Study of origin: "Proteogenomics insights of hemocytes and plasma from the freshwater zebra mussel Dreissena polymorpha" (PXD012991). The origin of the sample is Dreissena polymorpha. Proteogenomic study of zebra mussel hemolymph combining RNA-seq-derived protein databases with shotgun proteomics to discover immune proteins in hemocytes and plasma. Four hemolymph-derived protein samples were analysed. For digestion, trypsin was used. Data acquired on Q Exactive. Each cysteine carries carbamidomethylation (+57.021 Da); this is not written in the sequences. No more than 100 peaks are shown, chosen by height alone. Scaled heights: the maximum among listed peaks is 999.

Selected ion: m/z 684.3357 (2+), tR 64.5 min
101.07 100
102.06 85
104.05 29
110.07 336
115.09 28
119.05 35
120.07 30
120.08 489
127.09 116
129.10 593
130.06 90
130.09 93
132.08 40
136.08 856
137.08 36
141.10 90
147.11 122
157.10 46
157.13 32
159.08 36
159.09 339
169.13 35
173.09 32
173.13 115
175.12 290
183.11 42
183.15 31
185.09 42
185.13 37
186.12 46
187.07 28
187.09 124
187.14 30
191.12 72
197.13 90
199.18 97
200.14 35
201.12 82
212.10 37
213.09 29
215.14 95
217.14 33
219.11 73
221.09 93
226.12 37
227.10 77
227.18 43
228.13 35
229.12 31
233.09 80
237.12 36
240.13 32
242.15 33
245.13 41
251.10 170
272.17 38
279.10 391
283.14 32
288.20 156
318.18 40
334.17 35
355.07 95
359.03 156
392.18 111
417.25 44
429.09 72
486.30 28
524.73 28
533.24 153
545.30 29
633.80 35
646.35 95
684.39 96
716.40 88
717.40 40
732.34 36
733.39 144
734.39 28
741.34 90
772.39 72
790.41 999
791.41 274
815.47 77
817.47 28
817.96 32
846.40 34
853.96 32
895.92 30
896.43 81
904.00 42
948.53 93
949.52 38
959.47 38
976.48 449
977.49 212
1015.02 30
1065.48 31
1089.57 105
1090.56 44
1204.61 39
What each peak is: 175.12 is y1, 288.20 is y2, 417.25 is y3, 545.30 is y4, 646.35 is y5, 733.39 is y6, 790.41 is y7, 976.48 is y8, 1089.57 is y9, 1204.61 is y10, 279.10 is b2, 392.18 is b3, 772.39 is y7-H2O, 251.10 is a2, 201.12 is internal DL-CO, 229.12 is internal DL, 101.07 is Q immonium, 102.06 is E immonium, 136.08 is Y immonium, 159.09 is W immonium, 137.08 is Y immonium 13C, 734.39 is y6 13C, 791.41 is y7 13C, 977.49 is y8 13C, 1090.56 is y9 13C
Likeliest peptide: YDLWGSTQEIR (99%)
PTMs: none; Formula: C61H90N16O20; Mass error: +3.7 ppm; Bonds covered: 10 of 10; Residues the ladder does not order: none